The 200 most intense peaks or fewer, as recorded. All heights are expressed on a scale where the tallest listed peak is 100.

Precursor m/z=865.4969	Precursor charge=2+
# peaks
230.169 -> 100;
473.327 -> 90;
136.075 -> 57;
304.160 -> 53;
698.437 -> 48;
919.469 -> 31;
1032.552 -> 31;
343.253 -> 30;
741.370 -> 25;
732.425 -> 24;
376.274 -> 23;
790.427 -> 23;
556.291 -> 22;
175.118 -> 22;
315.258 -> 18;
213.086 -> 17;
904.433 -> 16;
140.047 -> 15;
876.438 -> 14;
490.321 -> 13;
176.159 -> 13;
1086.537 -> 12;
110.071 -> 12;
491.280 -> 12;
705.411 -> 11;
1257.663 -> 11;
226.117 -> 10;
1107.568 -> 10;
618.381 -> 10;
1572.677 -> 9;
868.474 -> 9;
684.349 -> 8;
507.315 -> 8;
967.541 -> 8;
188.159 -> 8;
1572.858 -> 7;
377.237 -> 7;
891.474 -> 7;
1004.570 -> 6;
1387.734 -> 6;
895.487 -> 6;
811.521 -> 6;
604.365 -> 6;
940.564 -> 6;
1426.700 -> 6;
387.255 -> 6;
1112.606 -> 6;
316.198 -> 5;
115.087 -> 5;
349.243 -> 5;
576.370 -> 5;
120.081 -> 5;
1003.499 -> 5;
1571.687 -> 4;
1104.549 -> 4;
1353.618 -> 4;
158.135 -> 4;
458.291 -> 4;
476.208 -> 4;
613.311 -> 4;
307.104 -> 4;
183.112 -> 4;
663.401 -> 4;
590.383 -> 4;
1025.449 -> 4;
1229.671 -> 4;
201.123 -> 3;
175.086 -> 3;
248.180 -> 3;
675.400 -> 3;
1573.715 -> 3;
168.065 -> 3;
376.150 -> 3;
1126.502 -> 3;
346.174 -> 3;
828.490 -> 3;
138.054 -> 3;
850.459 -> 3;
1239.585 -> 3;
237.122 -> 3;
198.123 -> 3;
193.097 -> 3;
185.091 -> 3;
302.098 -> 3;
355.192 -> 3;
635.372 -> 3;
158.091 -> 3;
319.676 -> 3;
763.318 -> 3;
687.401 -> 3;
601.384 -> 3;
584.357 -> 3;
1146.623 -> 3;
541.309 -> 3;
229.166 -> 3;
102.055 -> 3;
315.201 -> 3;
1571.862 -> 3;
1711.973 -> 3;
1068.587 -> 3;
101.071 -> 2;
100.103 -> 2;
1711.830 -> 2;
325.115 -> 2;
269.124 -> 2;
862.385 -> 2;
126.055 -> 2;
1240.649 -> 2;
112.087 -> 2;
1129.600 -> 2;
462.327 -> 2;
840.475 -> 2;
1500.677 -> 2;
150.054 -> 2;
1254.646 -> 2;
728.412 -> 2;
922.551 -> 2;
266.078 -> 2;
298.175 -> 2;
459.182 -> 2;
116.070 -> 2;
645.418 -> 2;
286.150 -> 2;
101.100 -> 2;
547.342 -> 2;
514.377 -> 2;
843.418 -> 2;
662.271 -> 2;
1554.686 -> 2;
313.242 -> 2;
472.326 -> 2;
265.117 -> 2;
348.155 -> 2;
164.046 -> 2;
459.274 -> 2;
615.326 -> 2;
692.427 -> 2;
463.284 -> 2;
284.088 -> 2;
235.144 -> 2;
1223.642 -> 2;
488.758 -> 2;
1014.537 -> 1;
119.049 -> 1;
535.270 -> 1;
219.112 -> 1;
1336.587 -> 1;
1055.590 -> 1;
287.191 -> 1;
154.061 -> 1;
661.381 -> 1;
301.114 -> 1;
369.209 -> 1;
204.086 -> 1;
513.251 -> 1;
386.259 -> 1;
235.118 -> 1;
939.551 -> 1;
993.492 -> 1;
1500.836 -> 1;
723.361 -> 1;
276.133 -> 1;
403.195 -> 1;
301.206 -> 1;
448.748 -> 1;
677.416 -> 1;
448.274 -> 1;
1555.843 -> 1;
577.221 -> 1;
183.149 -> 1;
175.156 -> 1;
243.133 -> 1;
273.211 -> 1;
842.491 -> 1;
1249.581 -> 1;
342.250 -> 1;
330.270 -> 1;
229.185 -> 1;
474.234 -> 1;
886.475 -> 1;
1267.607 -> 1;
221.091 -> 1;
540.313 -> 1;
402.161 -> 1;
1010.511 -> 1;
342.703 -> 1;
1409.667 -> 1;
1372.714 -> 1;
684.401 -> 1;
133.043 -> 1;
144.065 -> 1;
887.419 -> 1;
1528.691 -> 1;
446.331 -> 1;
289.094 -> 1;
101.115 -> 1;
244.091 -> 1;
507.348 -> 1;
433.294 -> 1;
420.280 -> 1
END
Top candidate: [TMT6plex]-IFQGDELPQPK[TMT6plex] [99%]
Molecular formula: C74[13C]8H130N16[15N]2O22
Explained intensity: 41%
Bonds covered: 10 of 10
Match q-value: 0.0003
Protein match: GB1/RHD3-type G domain-containing protein (NEMVEDRAFT_v1g99345, A7RZT7)
Species: Nematostella vectensis
Ion assignments: [(230.169, "whole tag"), (473.327, "y2"), (698.437, "y4"), (919.469, "b6"), (1032.552, "b7"), (343.253, "b1"), (376.274, "y1"), (790.427, "b5"), (315.258, "a1"), (490.321, "b2"), (1257.663, "b9"), (618.381, "b3"), (891.474, "a6"), (1387.734, "y10"), (811.521, "y5"), (940.564, "y6"), (1112.606, "y8"), (120.081, "F immonium"), (590.383, "a3"), (1229.671, "a9"), (675.400, "b4"), (302.098, "int. GDE"), (601.384, "y3"), (584.357, "y3-NH3"), (102.055, "E immonium"), (101.071, "Q immonium"), (1129.600, "b8"), (462.327, "a2"), (922.551, "y6-H2O"), (284.088, "int. GDE-H2O"), (1223.642, "y9-NH3"), (1014.537, "b7-H2O"), (1055.590, "y7"), (301.114, "int. QGD")]

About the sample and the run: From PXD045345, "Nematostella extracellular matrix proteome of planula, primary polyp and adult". The analysed material came from Nematostella vectensis. Experimental condition: material: decellularized mesoglea (extracellular matrix). The digesting enzyme was trypsin. Measurements were performed with Q Exactive as the instrument.